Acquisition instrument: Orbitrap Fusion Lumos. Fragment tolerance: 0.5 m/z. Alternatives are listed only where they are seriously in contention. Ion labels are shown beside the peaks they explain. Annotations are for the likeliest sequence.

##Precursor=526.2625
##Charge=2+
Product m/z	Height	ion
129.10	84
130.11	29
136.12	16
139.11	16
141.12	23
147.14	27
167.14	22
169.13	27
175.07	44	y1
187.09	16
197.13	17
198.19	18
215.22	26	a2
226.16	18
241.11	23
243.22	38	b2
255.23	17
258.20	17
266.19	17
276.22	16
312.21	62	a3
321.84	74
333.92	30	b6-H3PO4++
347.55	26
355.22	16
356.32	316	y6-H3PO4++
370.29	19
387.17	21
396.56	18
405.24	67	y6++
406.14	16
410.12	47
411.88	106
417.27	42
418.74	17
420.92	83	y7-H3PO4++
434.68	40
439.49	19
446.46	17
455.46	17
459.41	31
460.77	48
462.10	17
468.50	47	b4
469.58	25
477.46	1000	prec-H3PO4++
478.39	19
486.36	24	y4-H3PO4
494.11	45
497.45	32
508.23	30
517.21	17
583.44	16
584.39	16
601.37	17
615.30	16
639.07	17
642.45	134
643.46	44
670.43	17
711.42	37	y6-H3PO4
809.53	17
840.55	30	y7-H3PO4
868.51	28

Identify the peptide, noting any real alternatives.
  LEPKDT[+79.9663]LR 0.85
  IES[+79.9663]PKLER 0.05